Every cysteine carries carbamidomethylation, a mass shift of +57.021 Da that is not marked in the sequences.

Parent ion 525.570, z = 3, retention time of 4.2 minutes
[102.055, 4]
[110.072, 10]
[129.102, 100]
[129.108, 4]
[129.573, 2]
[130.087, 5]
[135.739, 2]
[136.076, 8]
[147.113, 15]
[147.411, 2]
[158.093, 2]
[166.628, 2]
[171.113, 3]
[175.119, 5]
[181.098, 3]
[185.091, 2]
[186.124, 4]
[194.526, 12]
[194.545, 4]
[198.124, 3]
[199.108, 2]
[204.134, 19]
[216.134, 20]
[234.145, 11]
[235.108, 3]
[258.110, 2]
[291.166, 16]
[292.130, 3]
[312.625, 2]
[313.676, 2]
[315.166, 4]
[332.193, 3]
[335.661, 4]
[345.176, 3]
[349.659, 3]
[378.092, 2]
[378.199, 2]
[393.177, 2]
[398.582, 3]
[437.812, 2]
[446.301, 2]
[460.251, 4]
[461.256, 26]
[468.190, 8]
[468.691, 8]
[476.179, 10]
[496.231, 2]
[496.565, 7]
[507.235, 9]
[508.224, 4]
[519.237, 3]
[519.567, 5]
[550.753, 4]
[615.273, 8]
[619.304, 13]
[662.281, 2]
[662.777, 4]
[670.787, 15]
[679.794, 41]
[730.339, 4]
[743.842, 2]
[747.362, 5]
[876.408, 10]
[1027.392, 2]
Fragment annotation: 147.113: y1, 204.134: y2, 332.193: y3, 619.304: y6, 747.362: y7, 876.408: y8, 507.235: y9^2, 550.753: y10^2, 615.273: y11^2, 679.794: y12^2, 743.842: y13^2, 496.231: y13^3, 216.134: b2, 345.176: b3, 349.659: b6^2, 129.102: y1-18, 130.087: y1-17, 186.124: y2-18, 315.166: y3-17, 730.339: y7-17, 670.787: y12-18^2, 198.124: b2-18, 199.108: b2-17, 519.237: precursor-18^3, 519.567: precursor-17^3, 258.110: EQ internal, 102.055: imm E, 110.072: imm H, 496.565: y13^3 iso1
Putative peptide: SKEESHEQSAEQGK selected as M+1 [90%]
Elemental formula: C62H100N20O28 | Theoretical neutral mass: 1572.7016 Da | Protein match: SPARC-like protein 1 (SPARCL1, Q14515) | Taxon: Homo sapiens | Stretches of unproven order: S9-E11

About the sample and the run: The analysed material came from Homo sapiens. Sample conditions: material: blood plasma; clinical group: obesity; extract: undepleted plasma digest. Proteolytic enzyme: trypsin. Fragmentation | HCD.